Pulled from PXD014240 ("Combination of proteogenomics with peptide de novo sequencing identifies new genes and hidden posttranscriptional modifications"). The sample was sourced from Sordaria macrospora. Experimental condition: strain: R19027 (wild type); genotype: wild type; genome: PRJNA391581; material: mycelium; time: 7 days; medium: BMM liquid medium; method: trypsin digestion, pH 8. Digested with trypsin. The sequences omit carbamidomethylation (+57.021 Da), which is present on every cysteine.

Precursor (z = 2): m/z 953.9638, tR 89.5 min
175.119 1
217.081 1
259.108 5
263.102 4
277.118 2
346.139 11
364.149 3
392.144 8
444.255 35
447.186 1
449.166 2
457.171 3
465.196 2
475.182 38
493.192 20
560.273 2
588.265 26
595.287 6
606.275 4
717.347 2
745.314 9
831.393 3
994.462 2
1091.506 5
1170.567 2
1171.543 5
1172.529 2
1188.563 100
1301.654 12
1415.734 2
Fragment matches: 175.119 [y1] | 444.255 [y4] | 717.347 [y7] | 831.393 [y8] | 994.462 [y9] | 1091.506 [y10] | 1188.563 [y11] | 1301.654 [y12] | 277.118 [b2] | 392.144 [b3] | 493.192 [b4] | 606.275 [b5] | 1171.543 [y11-NH3] | 259.108 [b2-H2O] | 475.182 [b4-H2O] | 588.265 [b5-H2O] | 364.149 [a3] | 465.196 [a4] | 217.081 [internal DT] | 263.102 [internal FD]
Top candidate: [Acetyl]-SFDTILPPYNASDPTAR 0.99
Modified residues: acetylation on the N-terminus | Calculated monoisotopic mass: 1905.9109 Da | Share of listed intensity explained: 87% | Backbone bonds with an ion: 11 of 16 | Protein match: Trafficking protein particle complex subunit 6B (SMACR_07105, A0A8S8ZRC0) | Residues: 2-18 | Species: Sordaria macrospora | Stretches of unproven order: S1-F2, A11-D13, P14-A16